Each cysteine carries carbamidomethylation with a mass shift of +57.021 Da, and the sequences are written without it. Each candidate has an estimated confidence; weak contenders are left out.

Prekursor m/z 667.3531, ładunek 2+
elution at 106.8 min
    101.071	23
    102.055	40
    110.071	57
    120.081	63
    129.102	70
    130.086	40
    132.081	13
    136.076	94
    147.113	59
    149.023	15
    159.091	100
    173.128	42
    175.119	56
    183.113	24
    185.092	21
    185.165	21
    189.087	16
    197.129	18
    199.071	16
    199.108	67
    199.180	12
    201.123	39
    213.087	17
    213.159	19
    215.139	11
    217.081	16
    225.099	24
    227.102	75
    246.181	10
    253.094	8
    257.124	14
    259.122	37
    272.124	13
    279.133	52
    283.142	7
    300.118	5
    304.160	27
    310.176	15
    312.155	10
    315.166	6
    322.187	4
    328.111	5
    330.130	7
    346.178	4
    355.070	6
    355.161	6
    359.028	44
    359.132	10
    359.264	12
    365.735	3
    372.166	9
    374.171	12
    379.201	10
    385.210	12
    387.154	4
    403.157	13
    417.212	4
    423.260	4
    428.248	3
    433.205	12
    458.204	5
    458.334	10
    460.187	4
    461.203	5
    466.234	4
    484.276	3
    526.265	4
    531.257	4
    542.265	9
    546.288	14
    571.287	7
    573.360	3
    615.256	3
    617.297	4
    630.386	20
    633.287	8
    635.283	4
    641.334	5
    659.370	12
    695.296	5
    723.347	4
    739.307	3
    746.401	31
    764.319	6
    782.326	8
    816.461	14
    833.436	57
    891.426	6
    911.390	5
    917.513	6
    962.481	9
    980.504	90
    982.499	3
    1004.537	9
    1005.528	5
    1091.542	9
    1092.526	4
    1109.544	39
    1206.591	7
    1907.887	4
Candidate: LSESTWGDVLVK
Est. probability: 0.99
Could also be: none found
Calculated mass: 1332.6925 Da
Precursor error: -0.7 ppm
Explained intensity: 28%
Cleavages seen: 10 of 11
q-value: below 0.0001
Source protein: NADH-ubiquinone oxidoreductase 75 kDa subunit, mitochondrial (A0A3Q0KEP5)
Residues the ladder does not order: L1-S2
Labelled peaks: 102.055: imm E | 129.102: y1-H2O | 130.086: y1-NH3 | 147.113: y1 | 159.091: imm W | 173.128: a2 | 183.113: b2-H2O | 201.123: b2 | 246.181: y2 | 272.124: int. GDV | 312.155: b3-H2O | 359.264: y3 | 385.210: int. GDVL | 458.204: int. WGDV | 458.334: y4 | 573.360: y5 | 630.386: y6 | 816.461: y7 | 917.513: y8 | 1004.537: y9

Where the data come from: The sample derives from Schistosoma mansoni. Sample details: material: male head; time: adult, 45 days after mouse infection; sex: male. Cleaved with trypsin.